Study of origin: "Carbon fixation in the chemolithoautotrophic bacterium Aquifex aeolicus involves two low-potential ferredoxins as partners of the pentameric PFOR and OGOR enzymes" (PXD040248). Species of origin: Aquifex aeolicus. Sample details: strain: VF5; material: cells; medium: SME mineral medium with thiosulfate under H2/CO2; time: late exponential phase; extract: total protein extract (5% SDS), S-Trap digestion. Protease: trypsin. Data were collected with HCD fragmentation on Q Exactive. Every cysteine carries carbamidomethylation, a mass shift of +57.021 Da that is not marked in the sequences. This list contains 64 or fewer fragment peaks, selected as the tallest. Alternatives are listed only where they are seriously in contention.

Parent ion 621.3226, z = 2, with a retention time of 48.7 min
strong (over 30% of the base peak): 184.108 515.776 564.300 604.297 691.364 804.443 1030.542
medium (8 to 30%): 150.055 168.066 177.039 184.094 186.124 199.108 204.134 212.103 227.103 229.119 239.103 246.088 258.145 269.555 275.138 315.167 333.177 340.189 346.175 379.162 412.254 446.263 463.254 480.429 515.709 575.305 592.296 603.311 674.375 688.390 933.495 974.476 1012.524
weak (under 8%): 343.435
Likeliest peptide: NPPELVEQSTK
Certainty: 99%
Mods: none; Chemical formula: C53H88N14O20; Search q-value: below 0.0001; Stretches of unproven order: Q8-K11
Marked peaks:
184.108: a2
199.108: internal PE-CO
212.103: b2
227.103: internal PE
229.119: internal VE
340.189: internal PEL
463.254: y4
515.776: y9(2+)
564.300: y10(2+)
592.296: y5
691.364: y6
804.443: y7
933.495: y8
1012.524: y9-H2O
1030.542: y9